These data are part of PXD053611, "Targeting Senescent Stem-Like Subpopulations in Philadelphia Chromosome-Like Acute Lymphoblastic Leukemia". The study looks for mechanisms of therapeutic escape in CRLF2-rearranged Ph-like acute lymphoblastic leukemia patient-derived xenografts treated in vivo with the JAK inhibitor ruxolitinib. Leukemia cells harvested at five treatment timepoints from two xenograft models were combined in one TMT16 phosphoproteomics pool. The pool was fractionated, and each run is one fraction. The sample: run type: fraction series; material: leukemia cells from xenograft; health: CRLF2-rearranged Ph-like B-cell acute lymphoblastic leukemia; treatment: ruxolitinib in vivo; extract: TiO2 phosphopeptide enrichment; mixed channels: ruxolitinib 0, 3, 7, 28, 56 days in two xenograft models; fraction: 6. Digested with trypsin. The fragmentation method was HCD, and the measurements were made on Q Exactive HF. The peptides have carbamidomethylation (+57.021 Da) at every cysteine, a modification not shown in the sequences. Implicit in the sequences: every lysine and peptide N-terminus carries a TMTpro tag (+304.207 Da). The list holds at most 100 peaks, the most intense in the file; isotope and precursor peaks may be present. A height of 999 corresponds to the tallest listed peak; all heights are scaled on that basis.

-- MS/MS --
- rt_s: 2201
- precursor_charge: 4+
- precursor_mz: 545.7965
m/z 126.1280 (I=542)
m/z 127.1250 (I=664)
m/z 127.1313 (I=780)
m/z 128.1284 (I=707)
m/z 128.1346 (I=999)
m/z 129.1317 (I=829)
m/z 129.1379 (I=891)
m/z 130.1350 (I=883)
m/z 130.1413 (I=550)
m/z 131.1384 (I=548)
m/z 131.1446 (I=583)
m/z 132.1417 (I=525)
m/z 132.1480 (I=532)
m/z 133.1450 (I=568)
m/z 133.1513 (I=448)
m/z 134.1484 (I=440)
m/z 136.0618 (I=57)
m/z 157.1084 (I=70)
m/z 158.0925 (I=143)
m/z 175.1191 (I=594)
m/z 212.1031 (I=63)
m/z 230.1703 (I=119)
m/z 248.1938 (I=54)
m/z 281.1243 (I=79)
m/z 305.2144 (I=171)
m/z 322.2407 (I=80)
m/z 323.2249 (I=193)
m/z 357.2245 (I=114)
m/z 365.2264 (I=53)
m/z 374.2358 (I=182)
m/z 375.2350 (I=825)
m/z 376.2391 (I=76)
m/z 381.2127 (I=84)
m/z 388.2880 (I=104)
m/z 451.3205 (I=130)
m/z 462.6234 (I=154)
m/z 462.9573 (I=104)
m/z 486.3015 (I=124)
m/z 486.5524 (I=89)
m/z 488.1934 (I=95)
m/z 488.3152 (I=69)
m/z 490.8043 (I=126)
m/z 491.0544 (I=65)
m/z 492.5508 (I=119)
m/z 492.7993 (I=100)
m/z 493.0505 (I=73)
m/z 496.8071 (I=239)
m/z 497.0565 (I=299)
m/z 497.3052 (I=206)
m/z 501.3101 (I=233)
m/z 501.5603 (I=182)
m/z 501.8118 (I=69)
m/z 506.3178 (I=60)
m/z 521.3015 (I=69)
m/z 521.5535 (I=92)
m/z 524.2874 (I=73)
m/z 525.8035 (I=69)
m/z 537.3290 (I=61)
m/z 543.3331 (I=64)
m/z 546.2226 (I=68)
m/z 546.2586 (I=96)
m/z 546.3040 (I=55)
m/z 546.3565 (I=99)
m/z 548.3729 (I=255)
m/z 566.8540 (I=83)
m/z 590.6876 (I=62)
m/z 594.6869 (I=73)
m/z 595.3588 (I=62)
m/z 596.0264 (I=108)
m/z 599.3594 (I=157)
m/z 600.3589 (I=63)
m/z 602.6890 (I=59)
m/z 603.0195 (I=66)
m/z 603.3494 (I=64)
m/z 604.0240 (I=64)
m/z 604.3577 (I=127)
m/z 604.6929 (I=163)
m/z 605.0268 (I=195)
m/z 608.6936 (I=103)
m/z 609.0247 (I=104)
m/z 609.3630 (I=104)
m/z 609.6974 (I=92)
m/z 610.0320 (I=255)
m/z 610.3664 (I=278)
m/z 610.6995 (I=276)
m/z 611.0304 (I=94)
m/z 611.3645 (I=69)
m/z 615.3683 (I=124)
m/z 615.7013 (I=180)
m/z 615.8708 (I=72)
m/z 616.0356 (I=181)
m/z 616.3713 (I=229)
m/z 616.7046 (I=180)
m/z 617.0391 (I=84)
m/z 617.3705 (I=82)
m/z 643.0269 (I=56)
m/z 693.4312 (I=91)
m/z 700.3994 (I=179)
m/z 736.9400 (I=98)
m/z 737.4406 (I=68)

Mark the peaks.
126.13 -> reporter; 127.13 -> reporter; 127.13 -> reporter; 128.13 -> reporter; 128.13 -> reporter; 129.13 -> reporter; 129.14 -> reporter; 130.14 -> reporter; 130.14 -> reporter; 131.14 -> reporter; 131.14 -> reporter; 132.14 -> reporter; 132.15 -> reporter; 133.15 -> reporter; 133.15 -> reporter; 134.15 -> reporter; 157.11 -> y1-H2O+; 158.09 -> y1-NH3+; 175.12 -> y1+; 305.21 -> cleaved tag; 357.22 -> y3-H2O+; 375.24 -> y3+; 376.24 -> y3+ iso1; 462.62 -> y9+++; 462.96 -> y9+++ iso1; 521.30 -> p-H3PO4++++; 521.55 -> p-H3PO4++++ iso1; 566.85 -> y7++; 693.43 -> y9++; 700.40 -> y6+

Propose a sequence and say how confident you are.
S[Phospho]RS[Phospho]PRKPIDSLR
Match probability: 99%

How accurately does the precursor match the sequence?
The calculated m/z comes out at 545.7954, for an error of +2.0 ppm.

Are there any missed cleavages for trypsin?
Yes; the enzyme missed 2, after R2 and R5.

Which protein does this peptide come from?
Serine/arginine repetitive matrix protein 2 (Srrm2, Q8BTI8), residues 2629 to 2640.